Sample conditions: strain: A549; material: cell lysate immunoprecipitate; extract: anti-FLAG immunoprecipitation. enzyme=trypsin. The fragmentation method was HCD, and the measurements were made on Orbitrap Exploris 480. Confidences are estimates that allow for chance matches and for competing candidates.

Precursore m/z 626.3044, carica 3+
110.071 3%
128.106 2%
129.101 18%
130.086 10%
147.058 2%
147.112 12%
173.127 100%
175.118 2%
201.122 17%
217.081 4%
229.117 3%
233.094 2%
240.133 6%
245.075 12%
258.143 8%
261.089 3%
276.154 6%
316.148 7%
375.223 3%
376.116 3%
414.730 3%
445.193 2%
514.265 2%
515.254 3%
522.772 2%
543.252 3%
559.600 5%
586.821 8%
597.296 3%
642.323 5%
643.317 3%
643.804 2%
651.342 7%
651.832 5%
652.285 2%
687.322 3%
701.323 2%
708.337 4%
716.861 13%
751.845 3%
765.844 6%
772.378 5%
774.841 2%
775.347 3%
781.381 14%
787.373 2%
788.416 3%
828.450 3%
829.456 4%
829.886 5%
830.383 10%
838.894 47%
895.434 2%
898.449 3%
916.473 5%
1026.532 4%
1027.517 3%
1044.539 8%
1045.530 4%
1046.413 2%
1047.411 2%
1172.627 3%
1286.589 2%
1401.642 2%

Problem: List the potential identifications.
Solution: SLDEMEKQQREQVEK (99%)

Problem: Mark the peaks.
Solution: 147.112 -> y1; 276.154 -> y2; 375.223 -> y3; 788.416 -> y6; 916.473 -> y7; 1044.539 -> y8; 522.772 -> y8++; 1172.627 -> y9; 586.821 -> y9++; 651.342 -> y10++; 716.861 -> y11++; 781.381 -> y12++; 838.894 -> y13++; 559.600 -> y13+++; 895.434 -> y14++; 597.296 -> y14+++; 201.122 -> b2; 316.148 -> b3; 445.193 -> b4; 751.845 -> b12++; 129.101 -> y1-H2O; 130.086 -> y1-NH3; 258.143 -> y2-H2O; 1026.532 -> y8-H2O; 1027.517 -> y8-NH3; 514.265 -> y8-NH3++; 772.378 -> y12-H2O++; 829.886 -> y13-H2O++; 830.383 -> y13-NH3++; 173.127 -> a2; 217.081 -> int(DE-CO); 229.117 -> int(LD); 233.094 -> int(EM-CO); 245.075 -> int(DE); 261.089 -> int(EM); 376.116 -> int(DEM)